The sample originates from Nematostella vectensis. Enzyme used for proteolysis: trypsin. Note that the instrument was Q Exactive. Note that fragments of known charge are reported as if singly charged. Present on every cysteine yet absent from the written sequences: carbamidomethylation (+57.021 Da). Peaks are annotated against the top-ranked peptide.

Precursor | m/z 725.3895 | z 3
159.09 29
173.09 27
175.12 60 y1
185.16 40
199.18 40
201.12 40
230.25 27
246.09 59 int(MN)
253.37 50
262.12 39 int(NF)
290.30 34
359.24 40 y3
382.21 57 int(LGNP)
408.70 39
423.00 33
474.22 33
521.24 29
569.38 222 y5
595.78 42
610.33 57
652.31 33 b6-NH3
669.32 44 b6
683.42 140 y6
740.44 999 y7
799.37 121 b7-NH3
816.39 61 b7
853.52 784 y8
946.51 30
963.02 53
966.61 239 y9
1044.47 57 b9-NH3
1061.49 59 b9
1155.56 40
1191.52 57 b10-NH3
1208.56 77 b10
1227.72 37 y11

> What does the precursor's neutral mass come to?
From (m/z − 1.00728) × 3 we get 2173.147 Da.

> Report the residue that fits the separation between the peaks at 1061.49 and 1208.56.
The spacing comes out at 147.07. That corresponds to phenylalanine (F), residue mass 147.07.

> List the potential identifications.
{"QQGLQNFMNFILGNPLLAR": 0.99}

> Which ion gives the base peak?
The ion observed at m/z 740.44 is y7. It represents the last 7 residues (GNPLLAR), charge 1+.

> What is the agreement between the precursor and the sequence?
Taking 725.3895 as the calculated m/z, the error equals 0.0 ppm.

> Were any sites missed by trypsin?
It has none.

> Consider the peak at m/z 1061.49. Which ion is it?
The signal at m/z 1061.49 is annotated b9: the first 9 residues (QQGLQNFMN), charge 1+.